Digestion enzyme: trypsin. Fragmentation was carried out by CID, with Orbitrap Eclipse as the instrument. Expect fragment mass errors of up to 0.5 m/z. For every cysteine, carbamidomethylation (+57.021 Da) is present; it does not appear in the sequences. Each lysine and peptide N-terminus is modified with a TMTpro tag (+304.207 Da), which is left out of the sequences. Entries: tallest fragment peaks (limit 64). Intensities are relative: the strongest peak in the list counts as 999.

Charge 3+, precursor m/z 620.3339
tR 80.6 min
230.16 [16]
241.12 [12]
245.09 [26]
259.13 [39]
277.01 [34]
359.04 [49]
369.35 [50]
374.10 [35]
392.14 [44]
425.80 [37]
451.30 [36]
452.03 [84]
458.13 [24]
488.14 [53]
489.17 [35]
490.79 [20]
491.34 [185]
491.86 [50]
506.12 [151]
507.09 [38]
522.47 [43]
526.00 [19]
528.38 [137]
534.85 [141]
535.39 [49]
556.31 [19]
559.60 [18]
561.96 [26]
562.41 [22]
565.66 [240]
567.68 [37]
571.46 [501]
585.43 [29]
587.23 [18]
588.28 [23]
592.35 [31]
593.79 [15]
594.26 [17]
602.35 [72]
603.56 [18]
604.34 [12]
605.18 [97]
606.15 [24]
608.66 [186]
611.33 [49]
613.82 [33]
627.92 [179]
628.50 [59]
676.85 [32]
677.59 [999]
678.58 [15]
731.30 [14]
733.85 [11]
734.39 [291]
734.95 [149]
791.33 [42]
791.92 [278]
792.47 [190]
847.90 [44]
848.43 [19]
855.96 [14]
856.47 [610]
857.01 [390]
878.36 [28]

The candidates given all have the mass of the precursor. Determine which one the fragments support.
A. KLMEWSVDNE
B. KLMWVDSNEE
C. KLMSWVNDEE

Chosen: C (KLMSWVNDEE). Count the b and y ions that match: 6 for A, 8 for B and 15 for C.

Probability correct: 0.99
Fragment annotation:
677.59 → b6++
856.47 → b9++
734.39 → b7++
791.92 → b8++
491.34 → b3++
627.92 → b5++
506.12 → y4+
534.85 → b4++
605.18 → y5+
488.14 → y4-H2O+
392.14 → y3+
791.33 → y6+
259.13 → y2-H2O+
507.09 → y4+ isotope
374.10 → y3-H2O+
277.01 → y2+
878.36 → y7+
606.15 → y5+ isotope